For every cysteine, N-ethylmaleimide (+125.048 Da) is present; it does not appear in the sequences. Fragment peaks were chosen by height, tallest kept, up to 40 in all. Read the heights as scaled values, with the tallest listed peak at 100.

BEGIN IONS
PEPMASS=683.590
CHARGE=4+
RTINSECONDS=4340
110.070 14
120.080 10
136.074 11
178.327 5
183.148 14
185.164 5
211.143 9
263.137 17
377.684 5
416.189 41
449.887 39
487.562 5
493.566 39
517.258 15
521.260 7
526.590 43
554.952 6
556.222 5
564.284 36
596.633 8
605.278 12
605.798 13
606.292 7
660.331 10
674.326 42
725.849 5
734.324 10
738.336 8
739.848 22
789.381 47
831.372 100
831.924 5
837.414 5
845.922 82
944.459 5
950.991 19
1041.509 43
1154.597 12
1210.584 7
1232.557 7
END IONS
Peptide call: MRELHSVDLEHMVLPLPEAEEEK
Assignment confidence: 90%
Competing matches: none
Modified residues: none; Molecular formula: C118H191N31O39S2; Calculated monoisotopic mass: 2730.3357 Da; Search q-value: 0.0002
Labelled peaks: imm H = 110.070, LP-CO internal = 183.148, LP internal = 211.143, b6^2+ = 377.684, y7^2+ = 416.189, b11^3+ = 449.887, b12^3+ = 493.566, y9^2+ = 521.260, b13^3+ = 526.590, PEAEE internal = 556.222, b14^3+ = 564.284, b15^3+ = 596.633, y5 = 605.278, b10^2+ = 605.798, b11^2+ = 674.326, y6 = 734.324, b12^2+ = 739.848, b13^2+ = 789.381, y7 = 831.372, b14-NH3^2+ = 837.414, b14^2+ = 845.922, y8 = 944.459, b16^2+ = 950.991, y9 = 1041.509, y10 = 1154.597, b10 = 1210.584

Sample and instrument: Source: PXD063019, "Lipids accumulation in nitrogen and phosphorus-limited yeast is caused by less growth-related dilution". The study covers Yarrowia lipolytica and Rhodotorula toruloides. The sample: strain: IFO0880; material: cells; method: label-free data-dependent acquisition, Orbitrap Fusion Lumos. Proteolysis was carried out with trypsin. Fragmentation type: HCD.